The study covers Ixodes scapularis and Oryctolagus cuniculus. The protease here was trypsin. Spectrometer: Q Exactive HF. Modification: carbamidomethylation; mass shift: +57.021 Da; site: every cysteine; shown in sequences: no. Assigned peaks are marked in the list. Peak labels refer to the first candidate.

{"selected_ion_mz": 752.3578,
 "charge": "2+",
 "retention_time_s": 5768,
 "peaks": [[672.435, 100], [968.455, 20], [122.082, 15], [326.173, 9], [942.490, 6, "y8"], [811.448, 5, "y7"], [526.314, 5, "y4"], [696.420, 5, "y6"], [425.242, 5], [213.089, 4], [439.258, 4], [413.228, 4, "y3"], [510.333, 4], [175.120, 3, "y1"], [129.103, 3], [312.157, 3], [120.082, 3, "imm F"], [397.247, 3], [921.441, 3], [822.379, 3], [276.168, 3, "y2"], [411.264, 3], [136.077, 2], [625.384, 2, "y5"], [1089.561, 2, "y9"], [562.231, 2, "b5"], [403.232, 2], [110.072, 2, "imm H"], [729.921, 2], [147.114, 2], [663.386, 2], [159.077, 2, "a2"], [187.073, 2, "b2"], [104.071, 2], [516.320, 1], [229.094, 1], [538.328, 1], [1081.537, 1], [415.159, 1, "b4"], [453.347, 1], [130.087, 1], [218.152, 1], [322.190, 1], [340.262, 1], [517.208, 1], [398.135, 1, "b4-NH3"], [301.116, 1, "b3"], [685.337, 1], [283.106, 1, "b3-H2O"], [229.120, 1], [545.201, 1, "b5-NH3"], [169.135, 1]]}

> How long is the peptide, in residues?
Residue count: 13.

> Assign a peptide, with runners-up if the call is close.
DANNFMDAVLHTR - 99%

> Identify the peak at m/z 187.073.
The ion b2 accounts for m/z 187.073: the first 2 residues (DA), charge 1+.